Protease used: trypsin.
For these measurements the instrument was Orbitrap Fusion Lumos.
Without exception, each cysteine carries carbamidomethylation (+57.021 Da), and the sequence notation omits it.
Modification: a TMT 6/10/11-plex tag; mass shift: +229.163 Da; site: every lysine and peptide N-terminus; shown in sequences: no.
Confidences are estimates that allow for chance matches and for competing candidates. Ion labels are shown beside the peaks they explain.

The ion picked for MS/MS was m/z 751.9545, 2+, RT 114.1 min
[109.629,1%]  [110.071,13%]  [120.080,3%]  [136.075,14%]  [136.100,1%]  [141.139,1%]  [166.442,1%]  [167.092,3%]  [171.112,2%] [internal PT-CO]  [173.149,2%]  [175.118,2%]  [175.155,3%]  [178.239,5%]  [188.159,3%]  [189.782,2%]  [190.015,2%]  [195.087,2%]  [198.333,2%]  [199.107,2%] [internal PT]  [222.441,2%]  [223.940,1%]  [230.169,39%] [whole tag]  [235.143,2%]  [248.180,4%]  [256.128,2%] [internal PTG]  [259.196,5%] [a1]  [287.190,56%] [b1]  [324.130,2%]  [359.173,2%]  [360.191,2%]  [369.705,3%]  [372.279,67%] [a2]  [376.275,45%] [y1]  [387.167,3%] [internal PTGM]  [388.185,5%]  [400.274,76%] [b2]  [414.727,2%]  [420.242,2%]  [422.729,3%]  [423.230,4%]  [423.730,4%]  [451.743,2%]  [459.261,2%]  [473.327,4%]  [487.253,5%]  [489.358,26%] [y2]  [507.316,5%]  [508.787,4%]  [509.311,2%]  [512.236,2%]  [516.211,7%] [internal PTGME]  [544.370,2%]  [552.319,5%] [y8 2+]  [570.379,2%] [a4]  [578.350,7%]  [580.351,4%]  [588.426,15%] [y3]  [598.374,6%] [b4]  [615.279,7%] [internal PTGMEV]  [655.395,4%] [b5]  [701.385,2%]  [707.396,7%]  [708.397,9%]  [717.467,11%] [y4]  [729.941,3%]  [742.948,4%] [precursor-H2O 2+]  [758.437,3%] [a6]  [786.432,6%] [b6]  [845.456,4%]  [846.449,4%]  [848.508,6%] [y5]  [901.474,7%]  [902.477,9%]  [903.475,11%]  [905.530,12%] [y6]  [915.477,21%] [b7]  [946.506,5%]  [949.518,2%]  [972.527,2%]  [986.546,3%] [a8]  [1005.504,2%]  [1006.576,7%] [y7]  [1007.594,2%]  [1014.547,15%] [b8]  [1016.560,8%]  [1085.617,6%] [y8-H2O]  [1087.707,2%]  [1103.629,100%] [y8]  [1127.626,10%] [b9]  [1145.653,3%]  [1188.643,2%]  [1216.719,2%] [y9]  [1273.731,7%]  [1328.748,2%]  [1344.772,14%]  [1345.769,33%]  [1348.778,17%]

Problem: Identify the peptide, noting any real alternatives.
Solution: GIPTGMEVLK
Certainty: almost certain, 99%
Alternative assignments: n/a

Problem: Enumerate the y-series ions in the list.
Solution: y1, y2, y3, y4, y5, y6, y7, y8 and y9.

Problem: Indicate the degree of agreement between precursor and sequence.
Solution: Calculated m/z: 751.9545; error: 0.0 ppm.

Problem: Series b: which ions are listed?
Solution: b1, b2, b4, b5, b6, b7, b8 and b9.

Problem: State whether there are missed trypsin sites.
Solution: The peptide contains none.